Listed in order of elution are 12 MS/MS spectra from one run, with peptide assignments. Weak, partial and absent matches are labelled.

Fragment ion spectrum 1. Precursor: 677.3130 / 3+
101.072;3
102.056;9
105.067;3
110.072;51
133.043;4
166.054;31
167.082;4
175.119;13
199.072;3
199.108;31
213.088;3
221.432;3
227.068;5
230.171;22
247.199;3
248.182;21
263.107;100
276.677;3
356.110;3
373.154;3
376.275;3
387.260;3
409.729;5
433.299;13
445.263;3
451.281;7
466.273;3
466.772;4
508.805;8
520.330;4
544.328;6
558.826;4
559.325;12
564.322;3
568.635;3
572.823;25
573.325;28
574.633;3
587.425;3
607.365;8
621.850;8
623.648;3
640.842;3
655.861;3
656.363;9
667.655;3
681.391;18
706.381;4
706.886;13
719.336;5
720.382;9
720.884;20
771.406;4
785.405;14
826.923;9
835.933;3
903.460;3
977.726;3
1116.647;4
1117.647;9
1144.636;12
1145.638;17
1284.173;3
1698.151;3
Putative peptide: [+229.1629]-K[+229.1629]GQEGGEPS[+79.9663]EETPM[+15.9949] 98%
Elemental formula: C75[13C]8H135N18[15N]2O34PS
Mass error: +2.7 ppm
Intensity explained: 47%
Backbone bonds with an ion: 5 of 13
Protein: P2Y purinoceptor 12 (P2ry12, Q9CPV9)
Annotated peaks: [(101.072, "Imm-Q"), (102.056, "Imm-E"), (166.054, "y1"), (199.108, "y2-CH4SO"), (230.171, "intact tag"), (263.107, "y2"), (451.281, "b4++"), (572.823, "b7++"), (573.325, "b7++ isotope"), (587.425, "b1"), (655.861, "b9-H3PO4++"), (720.382, "b10-H3PO4++"), (1116.647, "a7"), (1144.636, "b7"), (1145.638, "b7 isotope")]

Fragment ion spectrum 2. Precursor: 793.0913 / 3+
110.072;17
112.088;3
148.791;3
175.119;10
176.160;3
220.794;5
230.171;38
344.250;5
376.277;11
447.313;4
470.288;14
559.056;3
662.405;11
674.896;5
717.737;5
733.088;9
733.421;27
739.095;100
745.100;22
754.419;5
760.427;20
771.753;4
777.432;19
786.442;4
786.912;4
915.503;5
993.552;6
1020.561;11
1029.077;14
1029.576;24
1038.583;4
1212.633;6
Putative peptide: [+229.1629]-RLSM[+15.9949]S[+79.9663]EVK[+229.1629]DDNTAK[+229.1629] 75% or [+229.1629]-RLS[+79.9663]M[+15.9949]SEVK[+229.1629]DDNTAK[+229.1629] 15%
Protein: Disks large homolog 5 (Dlg5, E9Q9R9)
Annotated peaks (top candidate): [(112.088, "Imm-R-NH3"), (230.171, "intact tag"), (376.277, "y1"), (447.313, "y2"), (662.405, "y4"), (674.896, "y8++"), (733.421, "b4"), (760.427, "p-H3PO4+++"), (771.753, "p-CH4SO+++"), (777.432, "y5")]

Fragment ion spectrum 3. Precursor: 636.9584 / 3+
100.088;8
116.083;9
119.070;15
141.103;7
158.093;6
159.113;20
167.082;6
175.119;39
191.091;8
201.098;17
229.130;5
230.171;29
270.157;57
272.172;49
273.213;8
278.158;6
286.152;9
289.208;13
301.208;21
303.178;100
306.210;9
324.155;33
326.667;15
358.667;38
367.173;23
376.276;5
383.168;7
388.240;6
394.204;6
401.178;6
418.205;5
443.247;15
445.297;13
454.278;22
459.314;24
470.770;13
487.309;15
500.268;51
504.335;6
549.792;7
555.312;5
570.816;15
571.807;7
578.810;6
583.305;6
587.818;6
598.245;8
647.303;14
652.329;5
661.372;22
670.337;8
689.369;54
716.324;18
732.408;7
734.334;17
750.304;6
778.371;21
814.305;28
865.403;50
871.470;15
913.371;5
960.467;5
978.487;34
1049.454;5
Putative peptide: [+229.1629]-SGS[+79.9663]GM[+15.9949]SVISSSSVDQR 65% or [+229.1629]-S[+79.9663]GSGM[+15.9949]SVISSSSVDQR 30%
Protein: Intersectin-1 (Itsn1, Q9Z0R4)
Annotated peaks (top candidate): [(158.093, "y1-NH3"), (175.119, "y1"), (230.171, "intact tag"), (286.152, "y2-NH3"), (289.208, "a1"), (303.178, "y2"), (401.178, "y3-NH3"), (418.205, "y3"), (443.247, "b3-H3PO4"), (500.268, "b4-H3PO4"), (598.245, "b4"), (647.303, "b5-H3PO4"), (734.334, "b6-H3PO4"), (778.371, "y7"), (814.305, "b6-H2O"), (865.403, "y8"), (913.371, "b7-H2O"), (978.487, "y9")]

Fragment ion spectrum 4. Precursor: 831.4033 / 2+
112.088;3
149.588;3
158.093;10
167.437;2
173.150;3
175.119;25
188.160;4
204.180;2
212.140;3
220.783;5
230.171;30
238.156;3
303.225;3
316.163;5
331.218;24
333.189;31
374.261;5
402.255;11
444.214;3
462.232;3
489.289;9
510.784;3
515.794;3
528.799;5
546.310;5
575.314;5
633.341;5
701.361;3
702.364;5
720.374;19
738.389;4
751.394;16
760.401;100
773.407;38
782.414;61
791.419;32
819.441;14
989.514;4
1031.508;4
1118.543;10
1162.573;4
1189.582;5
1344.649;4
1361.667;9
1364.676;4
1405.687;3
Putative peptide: [+229.1629]-TASGSSVTS[+79.9663]LEGTR 70% or [+229.1629]-TASGSSVT[+79.9663]SLEGTR 30%
Protein: Protein NDRG1 (Ndrg1, Q62433)
Annotated peaks (top candidate): [(112.088, "Imm-R-NH3"), (158.093, "y1-NH3"), (175.119, "y1"), (230.171, "intact tag"), (303.225, "a1"), (316.163, "y3-NH3"), (331.218, "b1"), (333.189, "y3"), (374.261, "a2"), (402.255, "b2"), (462.232, "y4"), (489.289, "b3"), (546.310, "b4"), (575.314, "y5"), (633.341, "b5"), (702.364, "b6-H2O"), (720.374, "b6"), (782.414, "p-H3PO4++"), (819.441, "b7"), (989.514, "b9-H3PO4"), (1162.573, "y12-H3PO4")]

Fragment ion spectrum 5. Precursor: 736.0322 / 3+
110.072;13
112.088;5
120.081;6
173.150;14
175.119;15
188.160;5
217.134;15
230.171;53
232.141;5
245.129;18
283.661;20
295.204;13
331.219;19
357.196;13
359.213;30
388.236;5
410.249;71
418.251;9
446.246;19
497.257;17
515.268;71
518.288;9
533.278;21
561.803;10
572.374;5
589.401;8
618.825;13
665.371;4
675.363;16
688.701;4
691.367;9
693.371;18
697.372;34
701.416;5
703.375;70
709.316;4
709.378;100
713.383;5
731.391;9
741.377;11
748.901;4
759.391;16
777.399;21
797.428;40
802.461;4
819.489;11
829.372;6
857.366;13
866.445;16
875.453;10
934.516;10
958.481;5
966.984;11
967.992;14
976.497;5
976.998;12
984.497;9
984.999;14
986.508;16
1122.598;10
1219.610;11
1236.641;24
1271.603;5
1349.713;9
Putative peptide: [+229.1629]-ESS[+79.9663]PFINSTDTEK[+229.1629]GR 99%
Elemental formula: C85[13C]8H151N22[15N]2O35P
Mass error: +1.2 ppm
Intensity explained: 61%
Backbone bonds with an ion: 13 of 14
Protein: Solute carrier family 12 member 5 (Slc12a5, Q91V14)
Annotated peaks: [(112.088, "Imm-R-NH3"), (120.081, "Imm-F"), (175.119, "y1"), (217.134, "internal-PF-CO"), (230.171, "intact tag"), (232.141, "y2"), (245.129, "internal-PF"), (295.204, "y3++"), (331.219, "a1"), (359.213, "b1"), (410.249, "y5++"), (418.251, "a2"), (446.246, "b2"), (515.268, "b3-H3PO4"), (518.288, "y7++"), (561.803, "y8++"), (572.374, "y3-NH3"), (589.401, "y3"), (618.825, "y9++"), (675.363, "y10++"), (701.416, "y4-NH3"), (703.375, "p-H3PO4+++"), (748.901, "y11++"), (759.391, "b5-H3PO4"), (797.428, "y12++"), (802.461, "y5-NH3"), (819.489, "y5"), (829.372, "a5"), (857.366, "b5"), (875.453, "y14-H3PO4++"), (934.516, "y6"), (986.508, "b7-H3PO4"), (1122.598, "y8"), (1219.610, "y9-NH3"), (1236.641, "y9")]

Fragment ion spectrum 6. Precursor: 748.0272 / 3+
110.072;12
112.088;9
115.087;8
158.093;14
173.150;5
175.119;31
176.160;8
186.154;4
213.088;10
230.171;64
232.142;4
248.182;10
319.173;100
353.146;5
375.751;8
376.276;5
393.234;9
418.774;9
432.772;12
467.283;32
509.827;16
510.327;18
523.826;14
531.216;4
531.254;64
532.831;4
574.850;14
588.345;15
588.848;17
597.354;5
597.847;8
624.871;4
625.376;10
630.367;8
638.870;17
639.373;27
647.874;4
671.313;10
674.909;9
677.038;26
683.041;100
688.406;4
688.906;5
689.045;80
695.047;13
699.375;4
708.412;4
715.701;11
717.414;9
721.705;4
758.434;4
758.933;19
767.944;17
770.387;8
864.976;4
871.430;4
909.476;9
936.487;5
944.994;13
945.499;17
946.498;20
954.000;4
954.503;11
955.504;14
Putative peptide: [+229.1629]-YK[+229.1629]NS[+79.9663]LETVGT[+79.9663]PDSGR 99%
Elemental formula: C84[13C]8H152N22[15N]2O36P2
Mass error: +5.0 ppm
Intensity explained: 43%
Backbone bonds with an ion: 7 of 14
Protein: Synaptotagmin-7 (Syt7, Q9R0N7)
Annotated peaks: [(112.088, "Imm-R-NH3"), (158.093, "y1-NH3"), (175.119, "y1"), (230.171, "intact tag"), (232.142, "y2"), (319.173, "y3"), (375.751, "b2++"), (393.234, "b1"), (432.772, "b3++"), (467.283, "b4-H3PO4++"), (523.826, "b5-H3PO4++"), (531.254, "y5"), (588.345, "b6-H3PO4++"), (588.848, "b6-H3PO4++ isotope"), (638.870, "b7-H3PO4++"), (671.313, "y7-H3PO4"), (688.406, "b8-H3PO4++"), (688.906, "b8-H3PO4++ isotope"), (770.387, "y8-H3PO4"), (871.430, "y9-H3PO4")]

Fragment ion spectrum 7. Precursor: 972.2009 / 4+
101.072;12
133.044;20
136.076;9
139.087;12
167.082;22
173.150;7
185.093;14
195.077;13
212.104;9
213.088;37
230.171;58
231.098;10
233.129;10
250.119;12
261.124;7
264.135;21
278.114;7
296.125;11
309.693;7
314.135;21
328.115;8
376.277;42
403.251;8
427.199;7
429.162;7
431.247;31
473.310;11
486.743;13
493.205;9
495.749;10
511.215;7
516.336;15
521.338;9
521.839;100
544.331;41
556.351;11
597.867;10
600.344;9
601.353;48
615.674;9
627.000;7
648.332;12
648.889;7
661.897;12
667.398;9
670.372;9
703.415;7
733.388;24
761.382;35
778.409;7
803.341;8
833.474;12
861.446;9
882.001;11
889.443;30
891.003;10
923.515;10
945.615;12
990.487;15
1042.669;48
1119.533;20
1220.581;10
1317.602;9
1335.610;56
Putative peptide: [+229.1629]-GGSLGC[+57.0215]QTETDPDTQS[+79.9663]PPYM[+15.9949]GATS[+79.9663]PPK[+229.1629]DK[+229.1629] 45% or [+229.1629]-GGSLGC[+57.0215]QTETDPDTQSPPY[+79.9663]M[+15.9949]GATS[+79.9663]PPK[+229.1629]DK[+229.1629] 20% or [+229.1629]-GGSLGC[+57.0215]QTETDPDT[+79.9663]QSPPYM[+15.9949]GATS[+79.9663]PPK[+229.1629]DK[+229.1629] 10% or [+229.1629]-GGSLGC[+57.0215]QTETDPDTQSPPYM[+15.9949]GAT[+79.9663]S[+79.9663]PPK[+229.1629]DK[+229.1629] 5% or anything else 20%
Annotated peaks (top candidate): [(101.072, "Imm-Q"), (133.044, "Imm-C(cam)"), (136.076, "Imm-Y"), (185.093, "internal-DP-CO"), (213.088, "internal-DP"), (230.171, "intact tag"), (231.098, "internal-TE"), (233.129, "internal-PY-CO"), (261.124, "internal-PY"), (296.125, "internal-TDP-H2O"), (314.135, "internal-TDP"), (328.115, "internal-DPD"), (376.277, "y1"), (403.251, "a3"), (429.162, "internal-TDPD"), (431.247, "b3"), (473.310, "y4++"), (516.336, "a4"), (521.839, "y5++"), (544.331, "b4"), (556.351, "y6-H3PO4++"), (601.353, "b5"), (648.332, "y13+++"), (667.398, "internal-PPK[+229.1629]D"), (733.388, "a6"), (761.382, "b6"), (861.446, "a7"), (889.443, "b7"), (945.615, "y4"), (990.487, "b8"), (1042.669, "y5"), (1119.533, "b9"), (1220.581, "b10"), (1317.602, "b11-H2O"), (1335.610, "b11")]

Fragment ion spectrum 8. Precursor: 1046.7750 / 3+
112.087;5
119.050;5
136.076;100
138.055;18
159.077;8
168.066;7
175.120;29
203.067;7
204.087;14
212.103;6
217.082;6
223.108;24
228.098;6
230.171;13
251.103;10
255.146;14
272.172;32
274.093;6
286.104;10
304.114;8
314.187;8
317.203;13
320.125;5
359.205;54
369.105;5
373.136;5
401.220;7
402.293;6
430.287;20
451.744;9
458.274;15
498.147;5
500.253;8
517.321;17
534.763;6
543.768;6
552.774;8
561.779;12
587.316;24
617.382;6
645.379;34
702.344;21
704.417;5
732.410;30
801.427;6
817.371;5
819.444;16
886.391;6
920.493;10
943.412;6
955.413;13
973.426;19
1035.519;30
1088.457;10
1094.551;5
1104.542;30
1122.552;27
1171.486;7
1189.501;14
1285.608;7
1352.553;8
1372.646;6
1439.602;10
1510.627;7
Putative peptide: [+229.1629]-SISQSSTDSYSSAASYTDSS[+79.9663]DDEVSPR 90% or [+229.1629]-SISQSSTDSYSSAASYTDS[+79.9663]SDDEVSPR 5%
Elemental formula: C121[13C]4H194N32[15N]O59P
Mass error: -0.2 ppm
Intensity explained: 81%
Backbone bonds with an ion: 18 of 26
Protein: S-adenosylhomocysteine hydrolase-like protein 1 (Ahcyl1, Q80SW1)
Annotated peaks (top candidate): [(112.087, "Imm-R-NH3"), (136.076, "Imm-Y"), (159.077, "internal-SA"), (175.120, "y1"), (203.067, "internal-DS"), (217.082, "internal-TD"), (223.108, "internal-SY-CO"), (230.171, "intact tag"), (251.103, "internal-SY"), (255.146, "y2-NH3"), (272.172, "y2"), (286.104, "internal-STD-H2O"), (304.114, "internal-STD"), (317.203, "b1"), (359.205, "y3"), (402.293, "a2"), (430.287, "b2"), (458.274, "y4"), (517.321, "b3"), (587.316, "y5"), (617.382, "a4"), (645.379, "b4"), (702.344, "y6"), (704.417, "a5"), (732.410, "b5"), (801.427, "b6-H2O"), (817.371, "y7"), (819.444, "b6"), (886.391, "y8-H3PO4"), (920.493, "b7"), (973.426, "y9-H3PO4"), (1035.519, "b8"), (1088.457, "y10-H3PO4"), (1094.551, "a9"), (1104.542, "b9-H2O"), (1122.552, "b9"), (1189.501, "y11-H3PO4"), (1285.608, "b10"), (1352.553, "y12-H3PO4"), (1372.646, "b11"), (1439.602, "y13-H3PO4"), (1510.627, "y14-H3PO4")]

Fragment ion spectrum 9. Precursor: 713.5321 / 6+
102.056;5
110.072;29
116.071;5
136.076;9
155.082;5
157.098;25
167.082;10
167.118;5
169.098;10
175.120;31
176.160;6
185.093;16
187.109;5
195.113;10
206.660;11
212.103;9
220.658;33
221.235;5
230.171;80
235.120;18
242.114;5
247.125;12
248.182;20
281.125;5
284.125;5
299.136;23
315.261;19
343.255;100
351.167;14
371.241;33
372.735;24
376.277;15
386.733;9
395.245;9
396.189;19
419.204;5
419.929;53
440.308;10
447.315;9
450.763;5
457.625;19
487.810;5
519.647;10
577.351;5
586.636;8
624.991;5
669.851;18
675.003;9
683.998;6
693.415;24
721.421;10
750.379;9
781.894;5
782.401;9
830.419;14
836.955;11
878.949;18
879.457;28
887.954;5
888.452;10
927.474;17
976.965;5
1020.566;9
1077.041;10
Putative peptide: [+229.1629]-LPPSS[+79.9663]PQK[+229.1629]LADVSAPSGGPPPPHSPYSGPPSRGS[+79.9663]PVR 45% or [+229.1629]-LPPS[+79.9663]SPQK[+229.1629]LADVSAPSGGPPPPHSPYSGPPSRGS[+79.9663]PVR 15% or [+229.1629]-LPPSS[+79.9663]PQK[+229.1629]LADVSAPSGGPPPPHSPYSGPPS[+79.9663]RGSPVR 10% or [+229.1629]-LPPSS[+79.9663]PQK[+229.1629]LADVSAPSGGPPPPHSPYS[+79.9663]GPPSRGSPVR 5% or anything else 25%
Annotated peaks (top candidate): [(110.072, "Imm-H"), (136.076, "Imm-Y"), (175.120, "y1"), (212.103, "internal-GGP"), (230.171, "intact tag"), (242.114, "internal-PSG"), (299.136, "internal-PSGG"), (315.261, "a1"), (343.255, "b1"), (371.241, "y3"), (396.189, "internal-PSGGP"), (419.204, "internal-PPHS"), (440.308, "b2"), (669.851, "y13-H3PO4++"), (693.415, "b5-H3PO4"), (750.379, "internal-S[+79.9663]PQK[+229.1629]"), (781.894, "y15-H3PO4++"), (782.401, "y15-H3PO4++ isotope"), (830.419, "y16-H3PO4++"), (836.955, "b11++"), (878.949, "y17-H3PO4++"), (879.457, "y17-H3PO4++ isotope"), (888.452, "b6"), (927.474, "y18-H3PO4++")]

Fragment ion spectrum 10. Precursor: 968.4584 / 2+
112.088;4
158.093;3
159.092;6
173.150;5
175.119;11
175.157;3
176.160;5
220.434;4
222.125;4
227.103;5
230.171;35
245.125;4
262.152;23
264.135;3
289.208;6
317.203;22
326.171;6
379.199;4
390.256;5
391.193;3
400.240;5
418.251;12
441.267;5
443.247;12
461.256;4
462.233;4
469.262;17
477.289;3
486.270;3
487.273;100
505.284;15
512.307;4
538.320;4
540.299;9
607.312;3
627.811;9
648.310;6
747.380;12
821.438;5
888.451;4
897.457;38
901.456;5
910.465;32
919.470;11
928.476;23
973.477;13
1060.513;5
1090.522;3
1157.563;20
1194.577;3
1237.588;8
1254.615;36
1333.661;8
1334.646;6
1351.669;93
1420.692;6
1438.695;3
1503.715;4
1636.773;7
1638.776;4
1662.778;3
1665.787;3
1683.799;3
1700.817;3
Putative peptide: [+229.1629]-STS[+79.9663]PPPSPEVWAESR 99%
Elemental formula: C79[13C]4H128N20[15N]O30P
Mass error: +2.3 ppm
Intensity explained: 67%
Backbone bonds with an ion: 13 of 14
Protein: Dematin (Dmtn, Q9WV69)
Annotated peaks: [(112.088, "Imm-R-NH3"), (158.093, "y1-NH3"), (159.092, "Imm-W"), (175.119, "y1"), (227.103, "internal-PE"), (230.171, "intact tag"), (245.125, "y2-NH3"), (262.152, "y2"), (289.208, "a1"), (317.203, "b1"), (326.171, "internal-PEV"), (379.199, "internal-PPPS"), (390.256, "a2"), (391.193, "y3"), (400.240, "b2-H2O"), (418.251, "b2"), (462.233, "y4"), (487.273, "b3-H3PO4"), (607.312, "internal-PPSPEV"), (627.811, "y11++"), (648.310, "y5"), (747.380, "y6"), (919.470, "p-H3PO4++"), (973.477, "y8"), (1060.513, "y9"), (1157.563, "y10"), (1237.588, "y11-NH3"), (1254.615, "y11"), (1333.661, "y12-H2O"), (1334.646, "y12-NH3"), (1351.669, "y12"), (1420.692, "y13-H3PO4")]

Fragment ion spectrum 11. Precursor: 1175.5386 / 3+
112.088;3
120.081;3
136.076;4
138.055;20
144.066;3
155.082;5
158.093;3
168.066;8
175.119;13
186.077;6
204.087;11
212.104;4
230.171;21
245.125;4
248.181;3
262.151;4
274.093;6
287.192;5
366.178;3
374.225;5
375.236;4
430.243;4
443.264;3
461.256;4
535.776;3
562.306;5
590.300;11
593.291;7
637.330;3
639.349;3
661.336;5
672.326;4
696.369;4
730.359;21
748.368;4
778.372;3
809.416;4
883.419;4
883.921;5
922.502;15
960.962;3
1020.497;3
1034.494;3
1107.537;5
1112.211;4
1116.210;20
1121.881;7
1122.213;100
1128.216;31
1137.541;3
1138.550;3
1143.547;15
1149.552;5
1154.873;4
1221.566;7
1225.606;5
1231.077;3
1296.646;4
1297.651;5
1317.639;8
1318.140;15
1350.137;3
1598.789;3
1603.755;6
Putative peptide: [+229.1629]-GSSEASPS[+79.9663]RDASPGGPGGPGFASTDISM[+15.9949]YTLSR 70% or [+229.1629]-GSSEAS[+79.9663]PSRDASPGGPGGPGFASTDISM[+15.9949]YTLSR 10% or [+229.1629]-GSSEASPSRDAS[+79.9663]PGGPGGPGFASTDISM[+15.9949]YTLSR 5%
Protein: Voltage-dependent calcium channel gamma-8 subunit (Cacng8, Q8VHW2)
Annotated peaks (top candidate): [(112.088, "Imm-R-NH3"), (120.081, "Imm-F"), (136.076, "Imm-Y"), (158.093, "y1-NH3"), (175.119, "y1"), (212.104, "internal-PGG"), (230.171, "intact tag"), (245.125, "y2-NH3"), (262.151, "y2"), (287.192, "b1"), (366.178, "internal-PGGPG"), (374.225, "b2"), (375.236, "y3"), (461.256, "b3"), (535.776, "b9-H3PO4++"), (562.306, "a4"), (590.300, "b4"), (593.291, "b10-H3PO4++"), (639.349, "y5"), (661.336, "b5"), (672.326, "b12-H3PO4++"), (730.359, "b6-H2O"), (748.368, "b6"), (809.416, "y7-CH4SO"), (883.419, "b18-H3PO4++"), (883.921, "b18-H3PO4++ isotope"), (922.502, "y8-CH4SO"), (1225.606, "y11-CH4SO"), (1296.646, "y12-CH4SO"), (1297.651, "y12-CH4SO isotope")]

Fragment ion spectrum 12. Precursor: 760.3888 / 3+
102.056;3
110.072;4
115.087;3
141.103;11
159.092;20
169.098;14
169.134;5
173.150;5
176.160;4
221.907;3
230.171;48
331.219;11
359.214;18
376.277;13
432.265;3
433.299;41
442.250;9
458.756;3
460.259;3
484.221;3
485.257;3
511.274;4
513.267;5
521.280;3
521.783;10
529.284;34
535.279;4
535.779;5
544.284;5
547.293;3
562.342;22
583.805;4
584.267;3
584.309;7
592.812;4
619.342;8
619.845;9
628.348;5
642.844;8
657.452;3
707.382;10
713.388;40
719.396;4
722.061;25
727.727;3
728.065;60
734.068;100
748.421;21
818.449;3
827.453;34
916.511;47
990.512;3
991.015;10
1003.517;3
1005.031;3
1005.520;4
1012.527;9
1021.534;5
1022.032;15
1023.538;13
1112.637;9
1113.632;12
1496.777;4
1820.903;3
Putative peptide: [+229.1629]-ETSPT[+79.9663]RGEPVPAWEGK[+229.1629] 60% or [+229.1629]-ETS[+79.9663]PTRGEPVPAWEGK[+229.1629] 35%
Protein: Microtubule-associated protein 1A (Map1a, Q9QYR6)
Annotated peaks (top candidate): [(102.056, "Imm-E"), (159.092, "Imm-W"), (230.171, "intact tag"), (331.219, "a1"), (359.214, "b1"), (376.277, "y1"), (432.265, "a2"), (433.299, "y2"), (442.250, "b2-H2O"), (458.756, "y6++"), (460.259, "b2"), (484.221, "internal-PAWE"), (529.284, "b3-H2O"), (535.279, "b8-H3PO4++"), (535.779, "b8-H3PO4++ isotope"), (547.293, "b3"), (562.342, "y3"), (583.805, "b9-H3PO4++"), (584.267, "b8++"), (719.396, "y11-NH3++"), (727.727, "p-H3PO4+++"), (748.421, "y4"), (916.511, "y6"), (1112.637, "y8"), (1113.632, "y8 isotope")]

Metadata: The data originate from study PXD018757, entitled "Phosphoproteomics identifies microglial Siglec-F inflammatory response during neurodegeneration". The specimen is from Mus musculus. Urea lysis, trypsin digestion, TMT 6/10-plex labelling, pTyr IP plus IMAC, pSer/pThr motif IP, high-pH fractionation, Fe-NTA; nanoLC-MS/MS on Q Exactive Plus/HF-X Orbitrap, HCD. Experimental condition: method: TMT labelled, phosphopeptide enrichment, LC-MS/MS. Digestion protease: trypsin. Fragmentation used: HCD.